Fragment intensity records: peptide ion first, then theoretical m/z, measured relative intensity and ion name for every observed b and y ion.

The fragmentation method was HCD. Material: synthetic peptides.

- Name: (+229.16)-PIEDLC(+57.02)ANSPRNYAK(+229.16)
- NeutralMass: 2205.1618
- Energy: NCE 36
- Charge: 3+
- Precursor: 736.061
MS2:
- 376.276 | 700 [y1]
- 440.307 | 260 [b2]
- 440.764 | 20 [y5++]
- 447.313 | 330 [y2]
- 489.290 | 210 [y6++]
- 532.806 | 110 [y7++]
- 569.350 | 230 [b3]
- 589.828 | 70 [y8++]
- 610.376 | 250 [y3]
- 625.346 | 100 [y9++]
- 684.377 | 970 [b4]
- 705.362 | 170 [y10++]
- 724.419 | 270 [y4]
- 741.882 | 80 [b11++]
- 761.904 | 1000 [y11++]
- 797.461 | 310 [b5]
- 798.904 | 50 [b12++]
- 819.417 | 340 [y12++]
- 880.435 | 60 [b13++]
- 883.938 | 360 [y13++]
- 915.954 | 80 [b14++]
- 940.480 | 180 [y14++]
- 957.491 | 250 [b6]
- 977.573 | 90 [y6]
- 1028.528 | 220 [b7]
- 1064.605 | 50 [y7]
- 1142.571 | 200 [b8]
- 1178.648 | 60 [y8]
- 1229.603 | 130 [b9]
- 1249.685 | 150 [y9]
- 1409.716 | 70 [y10]
//

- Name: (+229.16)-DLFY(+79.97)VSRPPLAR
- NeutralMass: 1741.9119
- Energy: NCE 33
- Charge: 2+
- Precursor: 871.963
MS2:
- 175.119 | 420 [y1]
- 246.156 | 110 [y2]
- 345.197 | 800 [b1]
- 448.277 | 20 [y8++]
- 456.293 | 40 [y4]
- 458.281 | 320 [b2]
- 553.346 | 1000 [y5]
- 569.792 | 20 [y9++]
- 595.794 | 50 [b7++]
- 605.350 | 240 [b3]
- 643.326 | 20 [y10++]
- 699.868 | 540 [y11++]
- 709.447 | 70 [y6]
- 749.389 | 70 [b10++]
- 784.907 | 200 [b11++]
- 796.479 | 120 [y7]
- 848.379 | 170 [b4]
- 895.547 | 100 [y8]
- 947.448 | 120 [b5]
- 1034.480 | 40 [b6]
- 1138.577 | 80 [y9]
- 1190.581 | 310 [b7]
- 1285.645 | 130 [y10]
- 1398.729 | 180 [y11]
- 1497.770 | 30 [b10]
- 1568.807 | 100 [b11]
//

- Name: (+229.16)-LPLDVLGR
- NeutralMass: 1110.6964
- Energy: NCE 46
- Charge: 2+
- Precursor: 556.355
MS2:
- 175.119 | 550 [y1]
- 232.140 | 180 [y2]
- 343.254 | 740 [b1]
- 345.224 | 130 [y3]
- 440.307 | 50 [b2]
- 444.293 | 1000 [y4]
- 553.391 | 100 [b3]
- 559.320 | 130 [y5]
- 668.418 | 950 [b4]
- 672.404 | 90 [y6]
- 767.486 | 120 [b5]
- 769.457 | 540 [y7]
- 880.570 | 10 [b6]
//

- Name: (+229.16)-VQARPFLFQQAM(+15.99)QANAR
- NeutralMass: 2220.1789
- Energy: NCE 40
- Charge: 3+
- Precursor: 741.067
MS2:
- 175.119 | 1000 [y1]
- 246.156 | 205 [y2]
- 329.239 | 564 [b1]
- 342.721 | 333 [b4++]
- 360.199 | 167 [y3]
- 391.248 | 26 [b5++]
- 431.236 | 321 [y4]
- 457.297 | 603 [b2]
- 464.782 | 167 [b6++]
- 521.324 | 397 [b7++]
- 528.334 | 308 [b3]
- 559.295 | 397 [y5]
- 594.858 | 487 [b8++]
- 658.887 | 833 [b9++]
- 684.435 | 90 [b4]
- 706.330 | 26 [y6]
- 722.917 | 885 [b10++]
- 758.435 | 628 [b11++]
- 777.367 | 38 [y7]
- 831.953 | 51 [b12++]
- 905.426 | 38 [y8]
- 928.557 | 38 [b6]
- 931.501 | 26 [b14++]
- 988.522 | 51 [b15++]
- 1041.641 | 64 [b7]
- 1188.709 | 115 [b8]
- 1316.768 | 103 [b9]
- 1444.826 | 38 [b10]
- 1515.863 | 26 [b11]
//

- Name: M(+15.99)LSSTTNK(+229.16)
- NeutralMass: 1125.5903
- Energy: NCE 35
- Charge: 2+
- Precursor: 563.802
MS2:
- 261.127 | 890 [b2]
- 348.159 | 340 [b3]
- 376.276 | 230 [y1]
- 490.319 | 390 [y2]
- 591.366 | 650 [y3]
- 692.414 | 470 [y4]
- 779.446 | 690 [y5]
- 866.478 | 1000 [y6]
- 979.562 | 70 [y7]
//

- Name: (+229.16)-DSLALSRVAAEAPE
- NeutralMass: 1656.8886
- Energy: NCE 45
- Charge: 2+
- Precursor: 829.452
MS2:
- 148.060 | 50 [y1]
- 245.113 | 1000 [y2]
- 316.150 | 100 [y3]
- 345.197 | 460 [b1]
- 432.229 | 330 [b2]
- 486.787 | 140 [b7++]
- 545.313 | 380 [b3]
- 571.840 | 60 [b9++]
- 607.359 | 80 [b10++]
- 616.350 | 790 [b4]
- 671.880 | 130 [b11++]
- 707.399 | 40 [b12++]
- 729.434 | 480 [b5]
- 816.466 | 140 [b6]
- 929.469 | 50 [y9]
- 1042.553 | 60 [y10]
- 1113.590 | 60 [y11]
- 1313.706 | 140 [y13]
//

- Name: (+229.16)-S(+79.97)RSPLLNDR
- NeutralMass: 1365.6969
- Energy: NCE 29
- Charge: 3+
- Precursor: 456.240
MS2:
- 175.119 | 1000 [y1]
- 259.140 | 20 [y4++]
- 277.138 | 220 [b2++]
- 290.146 | 20 [y2]
- 320.654 | 300 [b3++]
- 364.208 | 120 [y6++]
- 397.169 | 30 [b1]
- 404.189 | 230 [y3]
- 407.725 | 20 [y7++]
- 425.723 | 130 [b5++]
- 482.265 | 60 [b6++]
- 485.775 | 70 [y8++]
- 517.273 | 430 [y4]
- 596.800 | 180 [b8++]
- 630.357 | 140 [y5]
- 727.410 | 550 [y6]
- 814.442 | 120 [y7]
//